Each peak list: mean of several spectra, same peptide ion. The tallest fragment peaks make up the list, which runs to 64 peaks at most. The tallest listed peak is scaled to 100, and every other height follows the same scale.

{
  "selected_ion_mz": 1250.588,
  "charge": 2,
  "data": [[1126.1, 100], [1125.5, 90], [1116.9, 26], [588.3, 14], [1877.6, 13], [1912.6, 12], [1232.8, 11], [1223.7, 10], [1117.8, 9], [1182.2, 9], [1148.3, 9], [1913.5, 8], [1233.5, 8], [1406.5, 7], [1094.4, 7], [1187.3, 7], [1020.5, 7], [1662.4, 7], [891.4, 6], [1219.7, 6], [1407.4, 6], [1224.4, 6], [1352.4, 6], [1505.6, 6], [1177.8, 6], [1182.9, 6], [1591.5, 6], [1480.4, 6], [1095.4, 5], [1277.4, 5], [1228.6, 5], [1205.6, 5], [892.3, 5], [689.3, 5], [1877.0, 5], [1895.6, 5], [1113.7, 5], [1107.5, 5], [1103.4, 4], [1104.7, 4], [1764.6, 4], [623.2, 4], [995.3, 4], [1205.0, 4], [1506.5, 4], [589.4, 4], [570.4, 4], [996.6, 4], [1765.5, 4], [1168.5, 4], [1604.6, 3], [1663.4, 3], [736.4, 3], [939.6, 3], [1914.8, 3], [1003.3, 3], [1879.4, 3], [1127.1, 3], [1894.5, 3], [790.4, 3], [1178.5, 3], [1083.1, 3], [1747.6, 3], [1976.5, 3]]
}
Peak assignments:
y5	588.3
y5 isotope	589.4
b5	623.2
y6	689.3
b6	736.4
y7	790.4
y8	891.4
b8	995.3
y9-NH3	1003.3
y9	1020.5
b9	1094.4
b9 isotope	1095.4
y19-H2O++ or y19-NH3++	1116.9
y19++	1125.5
y10	1148.3
y20++	1182.2
b10	1223.7
y11	1277.4
b11	1352.4
y12	1406.5
y12 isotope	1407.4
b12	1480.4
y13	1505.6
y13 isotope	1506.5
b13-H2O	1591.5
y14	1604.6
y15-NH3	1747.6
y15	1764.6
y15 isotope	1765.5
y16	1877.6
b16-NH3	1895.6
b16	1912.6
b16 isotope	1913.5
Possible identities:
#1 HLPC[Carbamidomethyl]DIC[Carbamidomethyl]VVEEKETTTPSEQK [99%]
Modified residues: carbamidomethylation on C4 and carbamidomethylation on C7 | Theoretical neutral mass: 2499.1621 Da | Matched intensity: 56% | Protein: Glycerol uptake facilitator protein (glpF, P0AER0)

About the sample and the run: Sample from Escherichia coli. Fragmented by CID. Expect fragment mass errors of up to 0.5 m/z.